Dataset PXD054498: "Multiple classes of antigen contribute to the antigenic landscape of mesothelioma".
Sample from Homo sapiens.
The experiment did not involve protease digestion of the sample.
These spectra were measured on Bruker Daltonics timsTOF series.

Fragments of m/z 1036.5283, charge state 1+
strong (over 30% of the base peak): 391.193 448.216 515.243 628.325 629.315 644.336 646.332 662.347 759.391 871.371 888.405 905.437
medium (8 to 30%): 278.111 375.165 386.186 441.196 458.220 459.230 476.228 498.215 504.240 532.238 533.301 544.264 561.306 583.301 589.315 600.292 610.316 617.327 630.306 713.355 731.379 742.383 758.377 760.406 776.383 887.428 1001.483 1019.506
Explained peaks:
y4 476.228
y5 +L 589.315
y6 +G 646.332
b2 +NY 278.111
b3 +L 391.193
b4 +G 448.216
b5 +L 561.306
b6 +T 662.347
b7 +N 776.383
b8 +E 905.437
y4-18 458.220
y6-18 628.325
y6-17 629.315
y7-17 742.383
b5-17 544.264
b6-18 644.336
b7-18 758.377
b8-18 887.428
b8-17 888.405
a5 533.301
parent-17 1019.506
Hits: {"NYLGLTNEL": "99%"}
Modified residues: none; Molecular formula: C46H73N11O16; Theoretical neutral mass: 1035.5237 Da; Precursor error: -2.6 ppm; Explained intensity: 63%; Bond coverage: 7 of 8; Measured neutral mass: 1035.521 Da; Residues whose order the peaks leave open: N1-Y2